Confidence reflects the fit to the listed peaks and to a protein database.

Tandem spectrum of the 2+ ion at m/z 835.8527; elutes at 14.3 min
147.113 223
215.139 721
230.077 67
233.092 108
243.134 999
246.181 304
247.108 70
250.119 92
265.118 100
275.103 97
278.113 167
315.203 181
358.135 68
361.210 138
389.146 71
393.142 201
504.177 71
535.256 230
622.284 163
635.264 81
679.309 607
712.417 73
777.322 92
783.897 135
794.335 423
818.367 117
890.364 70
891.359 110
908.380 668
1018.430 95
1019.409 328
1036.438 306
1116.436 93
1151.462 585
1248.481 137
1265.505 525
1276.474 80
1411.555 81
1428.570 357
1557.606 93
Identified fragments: 147.113 -> y1; 246.181 -> y2; 361.210 -> y3; 535.256 -> y4; 622.284 -> y5; 679.309 -> y6; 794.335 -> y7; 908.380 -> y8; 1036.438 -> y9; 1151.462 -> y10; 1265.505 -> y11; 1428.570 -> y12; 1557.606 -> y13; 243.134 -> b2; 635.264 -> b5; 890.364 -> y8-18; 891.359 -> y8-17; 1018.430 -> y9-18; 1019.409 -> y9-17; 1248.481 -> y11-17; 1411.555 -> y12-17; 215.139 -> a2; 230.077 -> int. ND; 250.119 -> int. YN-28; 278.113 -> int. YN; 358.135 -> int. NDQ; 389.146 -> int. C(pam)DV; 393.142 -> int. YND
Proposed sequence: IEYNDQNDGSC(pam)DVK - 0.90
Modified residues: propionamide on C11; Theoretical neutral mass: 1669.6890 Da; Mass error: +1.1 ppm; Bond coverage: 13 of 13; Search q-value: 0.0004; Protein: Filamin-B (FLNB, O75369); Precursor neutral mass: 1669.691 Da; Order not fixed by the main ion series: none

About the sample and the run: Taxonomy: Homo sapiens. Conditions of this sample: strain: HEK-293T; material: cells; genotype: Flag-CDK4 overexpression; treatment: anti-Flag immunoprecipitation; time: 48 h after transfection; extract: Flag M2-agarose pull-down, SDS-PAGE. enzyme=trypsin. Peptides were fragmented with HCD and the spectra were recorded on Orbitrap Fusion Lumos.